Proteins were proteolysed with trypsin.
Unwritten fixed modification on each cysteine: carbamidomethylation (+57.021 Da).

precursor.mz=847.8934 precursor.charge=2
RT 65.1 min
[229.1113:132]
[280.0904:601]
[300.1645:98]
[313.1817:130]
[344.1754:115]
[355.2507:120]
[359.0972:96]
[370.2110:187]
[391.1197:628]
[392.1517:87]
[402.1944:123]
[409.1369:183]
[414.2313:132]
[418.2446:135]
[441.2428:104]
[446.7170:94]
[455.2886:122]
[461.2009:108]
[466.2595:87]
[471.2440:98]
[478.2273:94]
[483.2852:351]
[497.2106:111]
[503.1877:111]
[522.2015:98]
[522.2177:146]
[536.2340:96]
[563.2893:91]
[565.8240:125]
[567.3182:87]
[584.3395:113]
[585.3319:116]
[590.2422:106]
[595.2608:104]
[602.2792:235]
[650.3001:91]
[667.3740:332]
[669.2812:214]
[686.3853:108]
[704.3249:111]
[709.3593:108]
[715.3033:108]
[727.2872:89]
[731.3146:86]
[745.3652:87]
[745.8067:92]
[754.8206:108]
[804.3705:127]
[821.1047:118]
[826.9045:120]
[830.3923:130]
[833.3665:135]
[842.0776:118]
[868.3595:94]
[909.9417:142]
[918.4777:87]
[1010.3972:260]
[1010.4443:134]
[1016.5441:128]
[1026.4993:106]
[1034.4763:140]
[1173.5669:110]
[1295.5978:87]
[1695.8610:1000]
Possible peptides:
1. LAQGITTPDEFIETC	0.99
Modifications: only the fixed ones; Monoisotopic mass: 1693.7869 Da; Precursor mass error: -8.6 ppm; Explained intensity: 40%; Bonds covered: 9 of 14; Cleavage: one end was not made by the enzyme; Residues whose order the peaks leave open: L1-Q3, P8-E10, T14-C15
Ions assigned: {"280.0904": "y2", "313.1817": "b3", "344.1754": "int(IET)", "370.2110": "b4", "391.1197": "y3-H2O", "409.1369": "y3", "466.2595": "b5-NH3", "483.2852": "b5", "522.2177": "y4", "567.3182": "b6-NH3", "584.3395": "b6", "602.2792": "int(PDEFI)", "667.3740": "b7-H2O", "669.2812": "y5", "731.3146": "int(PDEFIE)", "1010.3972": "y8", "1026.4993": "b10", "1173.5669": "b11"}